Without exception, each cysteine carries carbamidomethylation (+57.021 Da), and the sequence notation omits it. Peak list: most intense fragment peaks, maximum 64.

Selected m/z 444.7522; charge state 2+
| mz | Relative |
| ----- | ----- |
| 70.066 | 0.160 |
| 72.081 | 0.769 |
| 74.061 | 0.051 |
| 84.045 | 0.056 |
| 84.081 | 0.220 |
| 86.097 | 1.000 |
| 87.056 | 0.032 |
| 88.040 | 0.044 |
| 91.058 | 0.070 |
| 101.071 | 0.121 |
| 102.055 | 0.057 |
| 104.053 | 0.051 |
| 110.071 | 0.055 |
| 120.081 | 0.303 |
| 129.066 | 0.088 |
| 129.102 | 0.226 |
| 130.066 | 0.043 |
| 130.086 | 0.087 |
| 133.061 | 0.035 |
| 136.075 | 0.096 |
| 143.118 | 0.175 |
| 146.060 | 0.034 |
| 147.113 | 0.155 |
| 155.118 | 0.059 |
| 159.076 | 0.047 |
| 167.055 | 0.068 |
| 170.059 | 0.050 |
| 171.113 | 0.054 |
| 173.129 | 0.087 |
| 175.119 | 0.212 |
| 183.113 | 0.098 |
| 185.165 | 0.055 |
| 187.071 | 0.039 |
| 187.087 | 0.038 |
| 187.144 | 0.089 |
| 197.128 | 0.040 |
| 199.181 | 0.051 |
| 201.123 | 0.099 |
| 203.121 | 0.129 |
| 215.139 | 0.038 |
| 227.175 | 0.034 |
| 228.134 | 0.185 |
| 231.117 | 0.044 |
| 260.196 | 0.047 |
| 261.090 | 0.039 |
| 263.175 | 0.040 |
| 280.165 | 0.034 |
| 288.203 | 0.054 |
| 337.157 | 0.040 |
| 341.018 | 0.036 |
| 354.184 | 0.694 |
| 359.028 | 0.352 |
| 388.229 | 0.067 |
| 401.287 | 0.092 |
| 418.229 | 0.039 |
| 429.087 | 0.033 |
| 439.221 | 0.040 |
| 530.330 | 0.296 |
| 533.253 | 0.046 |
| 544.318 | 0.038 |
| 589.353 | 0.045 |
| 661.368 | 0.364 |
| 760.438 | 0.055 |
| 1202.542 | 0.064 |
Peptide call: GAVMEILR [98%]
Chemical formula: C38H69N11O11S
Monoisotopic mass: 887.4899 Da
Mass error: -0.0 ppm
Explained intensity: 49%
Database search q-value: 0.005
What each peak is: y1 +R (175.12), y2 +L (288.20), y3 +I (401.29), y4 +E (530.33), y5 +M (661.37), y6 +V (760.44), b2 +GA (129.07), b3 +V (228.13), a2 (101.07), internal-AV-CO (143.12), internal-AV (171.11), internal-IL-CO (199.18), internal-VM-CO (203.12), internal-IL (227.18), internal-VM (231.12), internal-ME (261.09), Imm-V (72.08), Imm-E-H2O (84.05), Imm-L/I (86.10), Imm-E (102.06), Imm-M (104.05)

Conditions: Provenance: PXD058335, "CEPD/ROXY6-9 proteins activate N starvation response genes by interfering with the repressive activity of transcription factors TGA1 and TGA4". The sample derives from Arabidopsis thaliana. Conditions of this sample: strain: Col-0; material: root; treatment: biotin 150 µM, 1 h; extract: streptavidin pull-down of biotinylated proteins. Proteolysis: trypsin. Instrument: Q Exactive HF. Fragment peaks have been charge-reduced to 1+ wherever their charge could be determined.